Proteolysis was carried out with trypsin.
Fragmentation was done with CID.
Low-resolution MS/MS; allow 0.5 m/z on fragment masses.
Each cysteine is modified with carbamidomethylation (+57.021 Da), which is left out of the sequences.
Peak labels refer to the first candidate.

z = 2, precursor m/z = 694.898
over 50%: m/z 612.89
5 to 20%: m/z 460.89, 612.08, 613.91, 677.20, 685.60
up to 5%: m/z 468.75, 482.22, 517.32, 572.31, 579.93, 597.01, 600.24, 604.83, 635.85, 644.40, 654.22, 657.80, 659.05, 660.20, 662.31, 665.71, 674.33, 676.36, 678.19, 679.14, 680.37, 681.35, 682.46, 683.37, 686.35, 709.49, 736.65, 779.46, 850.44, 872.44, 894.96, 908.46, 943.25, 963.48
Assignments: y6 = 680.37, y8 = 850.44, y9 = 963.48
Proposed peptides: {"GPASLLAVYAIASR": "90%"}
Formula: C63H105N17O18 | Intensity explained: 5% | Bond coverage: 3 of 13 | Stretches of unproven order: G1-L5, A7-V8, Y9-R14